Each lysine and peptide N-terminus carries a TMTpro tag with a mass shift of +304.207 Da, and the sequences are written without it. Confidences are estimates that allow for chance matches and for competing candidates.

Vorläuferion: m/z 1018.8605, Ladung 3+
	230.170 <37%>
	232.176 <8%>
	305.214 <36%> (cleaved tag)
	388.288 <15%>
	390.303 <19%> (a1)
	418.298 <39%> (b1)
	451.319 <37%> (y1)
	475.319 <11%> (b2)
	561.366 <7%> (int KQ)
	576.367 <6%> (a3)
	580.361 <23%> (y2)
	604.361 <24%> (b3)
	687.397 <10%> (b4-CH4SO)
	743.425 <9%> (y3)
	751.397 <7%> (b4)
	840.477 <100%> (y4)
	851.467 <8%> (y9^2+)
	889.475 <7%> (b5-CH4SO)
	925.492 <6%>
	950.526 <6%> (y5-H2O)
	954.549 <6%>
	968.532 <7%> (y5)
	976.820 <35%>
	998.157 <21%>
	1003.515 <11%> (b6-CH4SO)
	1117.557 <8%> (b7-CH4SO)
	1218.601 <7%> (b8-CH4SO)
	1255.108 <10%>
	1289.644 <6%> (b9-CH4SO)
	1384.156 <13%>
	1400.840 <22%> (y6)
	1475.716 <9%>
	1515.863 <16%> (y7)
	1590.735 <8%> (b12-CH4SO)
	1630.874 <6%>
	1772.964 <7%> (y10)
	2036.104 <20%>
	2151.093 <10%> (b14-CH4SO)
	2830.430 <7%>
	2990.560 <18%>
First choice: LGEM[Oxidation]W[Oxidation]NNTAADDKQPYEK
Estimated confidence: 0.70
Runners-up: another sequence or form (confidence 0.30)
Observed mass: 3053.560 Da

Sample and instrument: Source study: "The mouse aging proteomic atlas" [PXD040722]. The sample derives from Mus musculus. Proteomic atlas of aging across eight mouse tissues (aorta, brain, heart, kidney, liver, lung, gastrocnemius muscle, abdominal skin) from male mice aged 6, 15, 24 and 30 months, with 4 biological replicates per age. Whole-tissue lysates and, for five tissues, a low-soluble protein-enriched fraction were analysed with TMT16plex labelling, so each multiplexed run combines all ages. Experimental condition: strain: C57BL/6J; genotype: wild type; mixed in run: ages 6, 15, 24 and 30 months. Proteolysis was carried out with trypsin. The instrument in this experiment was Orbitrap Fusion Lumos.